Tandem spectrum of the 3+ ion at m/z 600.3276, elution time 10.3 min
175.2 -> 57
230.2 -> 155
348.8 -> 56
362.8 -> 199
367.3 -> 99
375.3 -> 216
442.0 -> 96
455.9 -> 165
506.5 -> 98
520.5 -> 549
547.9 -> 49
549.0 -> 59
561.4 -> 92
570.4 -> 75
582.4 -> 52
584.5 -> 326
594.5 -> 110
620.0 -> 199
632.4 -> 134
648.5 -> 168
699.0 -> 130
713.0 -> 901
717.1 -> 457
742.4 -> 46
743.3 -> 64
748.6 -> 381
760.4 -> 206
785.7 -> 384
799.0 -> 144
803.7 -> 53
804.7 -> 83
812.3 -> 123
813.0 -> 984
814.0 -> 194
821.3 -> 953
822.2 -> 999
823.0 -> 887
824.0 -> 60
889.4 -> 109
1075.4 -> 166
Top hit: [TMT6plex]-HK[TMT6plex]WEQAGEAER, 0.99
Monoisotopic mass: 1797.9528 Da | Precursor error: +4.6 ppm | Explained intensity: 55% | Bond coverage: 10 of 10 | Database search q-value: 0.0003 | Neutral mass: 1797.961 Da
Peaks accounted for:
y1: 175.2
y3: 375.3
y5: 561.4
y6: 632.4
y7: 760.4
y8: 889.4
y9: 1075.4
y10++: 717.1
b1: 367.3
b2++: 362.8
b3++: 455.9
b4++: 520.5
b5++: 584.5
b6++: 620.0
b7++: 648.5
b8++: 713.0
b9++: 748.6
b10++: 813.0
y7-H2O: 742.4
y7-NH3: 743.3
prec-H2O+++: 594.5

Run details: Species of origin: Mus musculus. Proteins were proteolysed with trypsin. Mass spectrometer: LTQ Orbitrap Velos. Fragmentation method: CID. Fragment tolerance: 0.5 m/z.